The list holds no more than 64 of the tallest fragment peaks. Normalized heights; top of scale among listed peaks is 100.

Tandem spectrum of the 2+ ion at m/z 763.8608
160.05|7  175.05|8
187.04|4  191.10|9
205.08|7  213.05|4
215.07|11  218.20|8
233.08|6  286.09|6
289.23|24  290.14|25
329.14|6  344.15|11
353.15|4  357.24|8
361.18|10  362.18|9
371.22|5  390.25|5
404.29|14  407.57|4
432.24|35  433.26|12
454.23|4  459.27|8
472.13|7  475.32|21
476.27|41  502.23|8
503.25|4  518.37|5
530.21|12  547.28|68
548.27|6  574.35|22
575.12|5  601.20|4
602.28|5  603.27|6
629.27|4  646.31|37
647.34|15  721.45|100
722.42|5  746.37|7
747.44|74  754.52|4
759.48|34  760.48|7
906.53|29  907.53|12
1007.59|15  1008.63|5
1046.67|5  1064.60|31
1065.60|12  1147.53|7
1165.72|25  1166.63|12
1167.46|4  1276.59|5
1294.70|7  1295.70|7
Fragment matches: 175.05 y1, 432.24 y4, 547.28 y5, 646.31 y6, 759.48 y7, 906.53 y8, 1007.59 y9, 1064.60 y10, 1165.72 y11, 1294.70 y12, 233.08 b2, 362.18 b3, 357.24 y3-18, 530.21 y5-17, 629.27 y6-17, 371.22 y7-18^2+, 1046.67 y10-18, 1147.53 y11-18, 574.35 y11-18^2+, 1276.59 y12-18, 215.07 b2-18, 344.15 b3-18, 502.23 b5-18, 603.27 b6-18, 205.08 a2, 433.26 y4 isotope, 548.27 y5 isotope, 647.34 y6 isotope, 760.48 y7 isotope, 907.53 y8 isotope, 1008.63 y9 isotope, 1065.60 y10 isotope, 1166.63 y11 isotope
Sequence: MTETGTFIVN[Deamidated]GAER (95%)
Chemical formula: C64H103N17O24S
Calculated mass: 1525.7083 Da
Explained intensity: 53%
Backbone bonds with an ion: 10 of 13
Observed mass: 1525.707 Da
Order not shown by the fragments: M1-T2, G11-E13

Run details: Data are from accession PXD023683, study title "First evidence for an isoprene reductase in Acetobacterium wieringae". Pooled cell aggregates bead-beaten, 30 kDa filter washed, FASP with DTT/iodoacetamide and trypsin; nanoLC C18 30 min gradient, Orbitrap Fusion Lumos positive ESI data-dependent acquisition, label-free. Sample details: organism: enrichment culture (Acetobacterium wieringae and Comamonas sp.); material: cells; medium: H2/bicarbonate minimal medium; treatment: no isoprene; time: 10 days. Digest: trypsin. Mass spectrometer: Orbitrap Fusion Lumos. Fragmentation method: HCD. Fragment m/z values are accurate only to about 0.5.